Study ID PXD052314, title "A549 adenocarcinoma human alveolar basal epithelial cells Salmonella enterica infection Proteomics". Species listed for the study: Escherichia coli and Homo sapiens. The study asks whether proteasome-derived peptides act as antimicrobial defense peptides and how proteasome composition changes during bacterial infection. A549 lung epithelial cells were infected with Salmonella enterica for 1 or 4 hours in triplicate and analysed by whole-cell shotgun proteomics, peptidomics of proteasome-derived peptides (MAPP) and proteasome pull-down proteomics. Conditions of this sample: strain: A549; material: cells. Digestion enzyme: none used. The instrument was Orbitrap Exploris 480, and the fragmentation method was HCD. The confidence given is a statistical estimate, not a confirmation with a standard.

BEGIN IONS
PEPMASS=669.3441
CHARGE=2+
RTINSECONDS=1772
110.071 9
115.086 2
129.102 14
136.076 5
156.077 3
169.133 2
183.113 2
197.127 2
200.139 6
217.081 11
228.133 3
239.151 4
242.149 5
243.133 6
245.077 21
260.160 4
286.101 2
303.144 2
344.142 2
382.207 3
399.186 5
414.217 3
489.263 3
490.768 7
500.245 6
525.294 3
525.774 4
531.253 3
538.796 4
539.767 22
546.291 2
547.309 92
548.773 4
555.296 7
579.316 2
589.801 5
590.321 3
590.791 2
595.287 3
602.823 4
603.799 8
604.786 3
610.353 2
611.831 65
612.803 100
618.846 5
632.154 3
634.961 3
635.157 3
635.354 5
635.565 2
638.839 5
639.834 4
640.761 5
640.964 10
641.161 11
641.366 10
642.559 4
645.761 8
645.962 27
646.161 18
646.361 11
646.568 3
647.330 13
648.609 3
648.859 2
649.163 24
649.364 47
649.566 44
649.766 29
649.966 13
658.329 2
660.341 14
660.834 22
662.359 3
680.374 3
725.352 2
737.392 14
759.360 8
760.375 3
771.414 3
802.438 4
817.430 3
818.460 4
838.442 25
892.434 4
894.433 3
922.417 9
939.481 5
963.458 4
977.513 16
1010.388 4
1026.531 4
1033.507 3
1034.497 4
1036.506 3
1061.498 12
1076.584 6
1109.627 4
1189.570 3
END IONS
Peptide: DEVRTGTYRQL (prob. 99%)
Intensity explained: 41%; Bond coverage: 10 of 10; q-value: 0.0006; Observed mass: 1336.674 Da
Assignments: Imm-Y (136.076), a2 (217.081), y2-H2O (242.149), y2-NH3 (243.133), b2 (245.077), y2 (260.160), b3 (344.142), y8-NH3 2+ (489.263), b4 (500.245), b9-NH3 2+ (531.253), y9-NH3 2+ (538.796), b9 2+ (539.767), y9 2+ (547.309), y4 (579.316), b10-NH3 2+ (595.287), y10-H2O 2+ (602.823), b10 2+ (603.799), y10 2+ (611.831), parent-H2O 2+ (660.341), parent-NH3 2+ (660.834), y5-H2O (662.359), y5 (680.374), y6 (737.392), b7 (759.360), y7 (838.442), a8 (894.433), b8 (922.417), y8-NH3 (977.513), b9-NH3 (1061.498), y9-NH3 (1076.584), b10-NH3 (1189.570)